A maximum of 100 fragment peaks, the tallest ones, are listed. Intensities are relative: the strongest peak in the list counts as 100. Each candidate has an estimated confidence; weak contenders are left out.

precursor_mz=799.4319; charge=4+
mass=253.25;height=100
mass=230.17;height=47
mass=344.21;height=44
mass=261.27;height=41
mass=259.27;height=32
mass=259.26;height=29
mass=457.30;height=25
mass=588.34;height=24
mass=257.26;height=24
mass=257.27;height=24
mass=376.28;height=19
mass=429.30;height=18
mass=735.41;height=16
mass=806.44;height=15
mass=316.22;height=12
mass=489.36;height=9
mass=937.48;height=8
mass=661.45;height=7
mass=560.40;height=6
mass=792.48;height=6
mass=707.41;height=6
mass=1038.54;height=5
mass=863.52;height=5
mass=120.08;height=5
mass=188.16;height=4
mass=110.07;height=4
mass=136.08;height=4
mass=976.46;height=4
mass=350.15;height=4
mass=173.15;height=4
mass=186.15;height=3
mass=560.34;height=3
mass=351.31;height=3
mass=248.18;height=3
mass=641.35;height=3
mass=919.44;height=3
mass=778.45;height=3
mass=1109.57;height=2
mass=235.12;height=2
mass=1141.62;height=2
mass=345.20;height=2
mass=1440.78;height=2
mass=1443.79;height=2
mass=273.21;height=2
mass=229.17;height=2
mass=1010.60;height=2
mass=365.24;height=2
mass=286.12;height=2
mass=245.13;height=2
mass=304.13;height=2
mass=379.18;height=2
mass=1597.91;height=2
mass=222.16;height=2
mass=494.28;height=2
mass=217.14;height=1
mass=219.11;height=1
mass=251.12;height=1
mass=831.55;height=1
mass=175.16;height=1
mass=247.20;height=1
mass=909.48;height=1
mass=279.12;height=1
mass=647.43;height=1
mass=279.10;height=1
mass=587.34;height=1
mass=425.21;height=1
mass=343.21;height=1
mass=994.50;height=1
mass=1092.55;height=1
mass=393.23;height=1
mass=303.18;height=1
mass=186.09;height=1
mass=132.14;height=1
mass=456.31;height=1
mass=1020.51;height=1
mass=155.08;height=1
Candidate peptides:
- (tmt)-YTFYDGPPFATGLPHYGHILAGTIK(tmt) 90%
Chemical formula: C148[13C]8H226N32[15N]2O38 | Intensity explained: 17% | Backbone bonds with an ion: 9 of 24 | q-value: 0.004 | Order not fixed by the main ion series: Y4-D5, P7-I19, L20-A21, G22-T23
Peak identities: 110.07 [imm. H], 120.08 [imm. F], 136.08 [imm. Y], 230.17 [whole tag], 365.24 [a1], 376.28 [y1], 393.23 [b1], 489.36 [y2], 494.28 [b2], 641.35 [b3], 647.43 [y4], 831.55 [y6], 919.44 [b5], 976.46 [b6]
Likely also present: (tmt)-NIMFAMTAIK(tmt) [z=2] - 457.30 [b2], 560.40 [y3], 588.34 [b3], 661.45 [y4], 735.41 [b4], 792.48 [y5], 806.44 [b5], 863.52 [y6], 937.48 [b6], 1038.54 [b7], 1109.57 [b8]

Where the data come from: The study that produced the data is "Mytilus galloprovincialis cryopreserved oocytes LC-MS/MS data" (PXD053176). Origin (species): Mytilus galloprovincialis. Protein extraction, acetone precipitation, TCEP reduction, iodoacetamide alkylation, trypsin digestion, TMT10plex labelling, multiplexing and pre-fractionation into 8 fractions; LC-ESI-MS/MS on an LTQ Orbitrap Elite. Sample details: material: oocytes; multiplexed conditions: seawater control, DMSO 1.5 M, ethylene glycol 1.5 M, each cryoprotectant with flash freezing or monitored slow freezing; fraction: 8. The digestion used trypsin. Spectrometer: LTQ Orbitrap Elite.